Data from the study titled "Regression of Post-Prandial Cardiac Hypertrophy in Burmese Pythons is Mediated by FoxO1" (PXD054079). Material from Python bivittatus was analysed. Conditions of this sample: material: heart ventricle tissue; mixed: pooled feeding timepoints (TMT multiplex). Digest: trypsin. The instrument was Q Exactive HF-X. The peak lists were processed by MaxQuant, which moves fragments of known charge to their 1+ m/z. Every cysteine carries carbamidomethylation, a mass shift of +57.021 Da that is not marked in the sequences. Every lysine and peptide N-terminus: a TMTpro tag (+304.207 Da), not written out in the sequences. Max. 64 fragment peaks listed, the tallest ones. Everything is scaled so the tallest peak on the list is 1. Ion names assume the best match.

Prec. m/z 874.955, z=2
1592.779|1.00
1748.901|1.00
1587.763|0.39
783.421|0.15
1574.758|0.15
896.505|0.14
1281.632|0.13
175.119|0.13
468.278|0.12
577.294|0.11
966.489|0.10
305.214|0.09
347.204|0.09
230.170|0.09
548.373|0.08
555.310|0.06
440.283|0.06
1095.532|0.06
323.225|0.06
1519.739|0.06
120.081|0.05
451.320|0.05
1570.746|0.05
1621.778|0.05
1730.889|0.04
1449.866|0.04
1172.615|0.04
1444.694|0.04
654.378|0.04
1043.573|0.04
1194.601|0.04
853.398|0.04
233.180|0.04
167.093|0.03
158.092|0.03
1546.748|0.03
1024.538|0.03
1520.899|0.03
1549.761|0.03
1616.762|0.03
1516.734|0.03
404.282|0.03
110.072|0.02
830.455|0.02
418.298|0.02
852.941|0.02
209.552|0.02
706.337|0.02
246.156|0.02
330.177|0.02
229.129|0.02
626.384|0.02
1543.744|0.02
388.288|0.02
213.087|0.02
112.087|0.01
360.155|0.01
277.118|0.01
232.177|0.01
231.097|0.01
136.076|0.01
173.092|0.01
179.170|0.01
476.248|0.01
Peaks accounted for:
mz,ion
175.119,y1 +R
246.156,y2 +A
347.204,y3 +T
476.248,y4 +E
577.294,y5 +T
706.337,y6 +E
853.398,y7 +F
966.489,y8 +I
1095.532,y9 +E
1194.601,y10 +V
1281.632,y11 +S
468.278,b1 +Y
555.310,b2 +S
654.378,b3 +V
783.421,b4 +E
896.505,b5 +I
1043.573,b6 +F
1172.615,b7 +E
158.092,y1-NH3
229.129,y2-NH3
330.177,y3-NH3
440.283,a1
626.384,a3
1748.901,precursor
112.087,immonium R-NH3
120.081,immonium F
136.076,immonium Y
305.214,tag ion
Proposed peptide: YSVEIFETETAR
ID confidence: confident, 99%
Formula: C72[13C]7H122N16[15N]2O26; Monoisotopic mass: 1747.8953 Da; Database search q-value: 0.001; From protein: Titin (TTN, A0A9F5I8Y1); Protein's organism: Python bivittatus; Peptide ends: one end was not made by the enzyme; Order not shown by the fragments: none